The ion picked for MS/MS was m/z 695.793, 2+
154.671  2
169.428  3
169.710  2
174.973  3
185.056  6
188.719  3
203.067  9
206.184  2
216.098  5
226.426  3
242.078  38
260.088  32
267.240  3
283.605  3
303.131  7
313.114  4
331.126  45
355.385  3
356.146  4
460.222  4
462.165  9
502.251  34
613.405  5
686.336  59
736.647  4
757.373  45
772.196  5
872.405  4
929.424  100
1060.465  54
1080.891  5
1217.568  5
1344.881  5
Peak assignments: {"502.251": "y4+", "686.336": "y6+ +PS", "757.373": "y7+ +A", "872.405": "y8+ +D", "929.424": "y9+ +G", "1060.465": "y10+ +M", "203.067": "b2+ +DS", "260.088": "b3+ +G", "331.126": "b4+ +A", "462.165": "b5+ +M", "185.056": "b2-H2O+", "242.078": "b3-H2O+", "313.114": "b4-H2O+", "303.131": "a4+", "216.098": "internal SGA", "356.146": "internal PEE"}
Best match: DSGAMGDAPSPEEK
Estimated confidence: high
Monoisotopic mass: 1389.5718 Da
Taxon: Mus musculus
Observed mass: 1389.571 Da
Order taken from the database: D1-S2, P9-S10, P11-K14

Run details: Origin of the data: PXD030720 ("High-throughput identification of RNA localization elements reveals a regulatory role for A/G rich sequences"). organism=Mus musculus. Recorded for this sample: material: RNA pull-down eluate from differentiated neuronal cell lysate; extract: desthiobiotinylated RNA affinity purification. Proteolytic enzyme: trypsin. Spectra were acquired on Q Exactive HF. The peak lists were processed by MaxQuant, which moves fragments of known charge to their 1+ m/z.